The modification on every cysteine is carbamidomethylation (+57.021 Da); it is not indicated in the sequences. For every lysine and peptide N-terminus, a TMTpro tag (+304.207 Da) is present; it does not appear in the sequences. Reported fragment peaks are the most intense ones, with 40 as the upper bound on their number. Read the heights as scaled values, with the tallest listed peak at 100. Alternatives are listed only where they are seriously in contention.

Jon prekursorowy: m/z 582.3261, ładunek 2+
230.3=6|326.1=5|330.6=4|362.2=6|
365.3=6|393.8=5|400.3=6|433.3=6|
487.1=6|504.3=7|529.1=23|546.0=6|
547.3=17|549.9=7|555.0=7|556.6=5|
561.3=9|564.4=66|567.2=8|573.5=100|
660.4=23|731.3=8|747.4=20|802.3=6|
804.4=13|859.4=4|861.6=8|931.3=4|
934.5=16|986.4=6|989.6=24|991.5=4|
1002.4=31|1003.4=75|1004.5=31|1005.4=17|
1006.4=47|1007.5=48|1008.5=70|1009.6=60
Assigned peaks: y(5) at 504.3, y(7) +NL at 731.3, y(8) +A at 802.3, b(1) +G at 362.2, b(2) +A at 433.3, b(3) +N at 547.3, b(4) +L at 660.4, b(5) +S at 747.4, b(6) +G at 804.4, b(7) +G at 861.6, b(8) +Q at 989.6, y(5)-NH3 at 487.1, b(3)-H2O at 529.1, precursor-H2O^2 at 573.5
Matches:
1. GANLSGGQR, probability 99%
Modifications: only the fixed ones; Molecular formula: C41[13C]7H83N15[15N]2O16; Share of listed intensity explained: 33%; Bond coverage: 8 of 8; Protein's organism: Homo sapiens; Measured neutral mass: 1162.638 Da; Residues the ladder does not order: none

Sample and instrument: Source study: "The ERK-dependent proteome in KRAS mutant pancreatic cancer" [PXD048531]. The sample analysed here came from Homo sapiens. Experimental condition: material: cultured cells; health: pancreatic ductal adenocarcinoma (KRAS mutant); extract: total peptides (global proteome); multiplexed conditions: SCH772984 1 uM vs vehicle (DMSO), 1 h and 24 h; fraction: 16. The peptides result from digestion with trypsin. Mass spectrometer Orbitrap Fusion Lumos, fragmentation CID. Expect fragment mass errors of up to 0.5 m/z.